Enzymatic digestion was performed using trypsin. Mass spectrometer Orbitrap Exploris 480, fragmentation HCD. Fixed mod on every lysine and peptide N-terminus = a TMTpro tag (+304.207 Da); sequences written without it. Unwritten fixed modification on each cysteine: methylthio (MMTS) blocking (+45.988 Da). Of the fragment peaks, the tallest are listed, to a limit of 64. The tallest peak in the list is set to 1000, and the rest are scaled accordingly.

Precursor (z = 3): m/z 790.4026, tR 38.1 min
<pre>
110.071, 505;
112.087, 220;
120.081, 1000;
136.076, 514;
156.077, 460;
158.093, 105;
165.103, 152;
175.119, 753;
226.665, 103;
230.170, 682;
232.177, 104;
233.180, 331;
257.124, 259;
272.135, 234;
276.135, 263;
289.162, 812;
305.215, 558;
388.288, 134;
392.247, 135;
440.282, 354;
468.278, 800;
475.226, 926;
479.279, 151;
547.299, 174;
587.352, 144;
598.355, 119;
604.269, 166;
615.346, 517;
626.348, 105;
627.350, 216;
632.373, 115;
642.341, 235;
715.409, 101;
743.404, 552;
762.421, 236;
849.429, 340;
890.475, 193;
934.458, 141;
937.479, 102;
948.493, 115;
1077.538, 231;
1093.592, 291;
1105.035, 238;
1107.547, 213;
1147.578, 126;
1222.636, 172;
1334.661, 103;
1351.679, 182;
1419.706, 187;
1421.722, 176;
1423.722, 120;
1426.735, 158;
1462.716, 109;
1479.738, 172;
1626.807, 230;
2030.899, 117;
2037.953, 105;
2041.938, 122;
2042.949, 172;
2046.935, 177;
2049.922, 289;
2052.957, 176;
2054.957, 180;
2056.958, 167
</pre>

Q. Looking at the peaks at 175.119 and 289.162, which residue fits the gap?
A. With a residue mass of 114.043, asparagine (N) matches the gap of 114.043.

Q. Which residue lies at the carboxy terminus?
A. That is arginine (R).

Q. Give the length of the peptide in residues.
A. It contains 14 residues.

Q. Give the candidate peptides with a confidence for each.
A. YFQFQEEGKEGENR
Reliability: 99%

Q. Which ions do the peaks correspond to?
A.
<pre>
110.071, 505 ?;
112.087, 220 imm R-NH3;
120.081, 1000 imm F;
136.076, 514 imm Y;
156.077, 460 ?;
158.093, 105 y1-NH3;
165.103, 152 ?;
175.119, 753 y1;
226.665, 103 ?;
230.170, 682 ?;
232.177, 104 ?;
233.180, 331 ?;
257.124, 259 ?;
272.135, 234 y2-NH3;
276.135, 263 internal FQ;
289.162, 812 y2;
305.215, 558 whole tag;
388.288, 134 ?;
392.247, 135 ?;
440.282, 354 a1;
468.278, 800 b1;
475.226, 926 y4;
479.279, 151 ?;
547.299, 174 y7++;
587.352, 144 a2;
598.355, 119 ?;
604.269, 166 y5;
615.346, 517 b2;
626.348, 105 ?;
627.350, 216 ?;
632.373, 115 ?;
642.341, 235 ?;
715.409, 101 a3;
743.404, 552 b3;
762.421, 236 ?;
849.429, 340 ?;
890.475, 193 b4;
934.458, 141 ?;
937.479, 102 ?;
948.493, 115 ?;
1077.538, 231 ?;
1093.592, 291 y7;
1105.035, 238 ?;
1107.547, 213 ?;
1147.578, 126 b6;
1222.636, 172 y8;
1334.661, 103 y9-NH3;
1351.679, 182 y9;
1419.706, 187 ?;
1421.722, 176 ?;
1423.722, 120 ?;
1426.735, 158 ?;
1462.716, 109 y10-NH3;
1479.738, 172 y10;
1626.807, 230 y11;
2030.899, 117 ?;
2037.953, 105 ?;
2041.938, 122 ?;
2042.949, 172 ?;
2046.935, 177 ?;
2049.922, 289 ?;
2052.957, 176 ?;
2054.957, 180 ?;
2056.958, 167 ?
</pre>